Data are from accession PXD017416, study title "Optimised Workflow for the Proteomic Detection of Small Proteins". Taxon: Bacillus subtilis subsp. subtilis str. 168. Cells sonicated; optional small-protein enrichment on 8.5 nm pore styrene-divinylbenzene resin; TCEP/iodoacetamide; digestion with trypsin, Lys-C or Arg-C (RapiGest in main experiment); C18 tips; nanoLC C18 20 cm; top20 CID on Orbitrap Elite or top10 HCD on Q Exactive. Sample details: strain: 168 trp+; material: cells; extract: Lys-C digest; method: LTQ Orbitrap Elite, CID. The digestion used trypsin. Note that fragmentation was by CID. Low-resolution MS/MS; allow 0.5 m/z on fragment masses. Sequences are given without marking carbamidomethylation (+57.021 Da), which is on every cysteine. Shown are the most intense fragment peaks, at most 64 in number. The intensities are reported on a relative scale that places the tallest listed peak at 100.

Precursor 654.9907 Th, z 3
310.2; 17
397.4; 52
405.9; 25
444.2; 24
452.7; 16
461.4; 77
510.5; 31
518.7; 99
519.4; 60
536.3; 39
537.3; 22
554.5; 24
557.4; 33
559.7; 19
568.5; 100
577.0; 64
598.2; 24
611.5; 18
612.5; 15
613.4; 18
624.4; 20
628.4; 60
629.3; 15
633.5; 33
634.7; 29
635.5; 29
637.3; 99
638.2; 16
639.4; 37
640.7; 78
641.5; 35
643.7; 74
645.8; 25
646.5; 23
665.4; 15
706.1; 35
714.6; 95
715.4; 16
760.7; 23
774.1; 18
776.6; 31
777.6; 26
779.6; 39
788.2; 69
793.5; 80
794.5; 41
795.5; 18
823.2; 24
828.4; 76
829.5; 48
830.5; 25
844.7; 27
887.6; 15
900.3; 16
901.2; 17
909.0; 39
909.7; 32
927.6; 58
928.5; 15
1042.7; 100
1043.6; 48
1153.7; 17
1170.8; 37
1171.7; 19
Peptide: [Carbamyl]-ERDLVHQDVYEFLEK
Confidence: likely
Precursor neutral mass: 1961.950 Da
Marked peaks: 397.4 (b6(2+)) | 444.2 (b3) | 461.4 (b7(2+)) | 518.7 (b8(2+)) | 536.3 (y4) | 557.4 (b4) | 568.5 (b9(2+)) | 665.4 (y5) | 714.6 (b11(2+)) | 760.7 (y12(2+)) | 788.2 (b12(2+)) | 793.5 (b6) | 794.5 (b6 M+1) | 828.4 (y6) | 829.5 (y6 M+1) | 844.7 (b13(2+)) | 900.3 (b14-H2O(2+)) | 909.0 (b14(2+)) | 927.6 (y7) | 928.5 (y7 M+1) | 1042.7 (y8) | 1043.6 (y8 M+1) | 1153.7 (y9-NH3) | 1170.8 (y9) | 1171.7 (y9 M+1)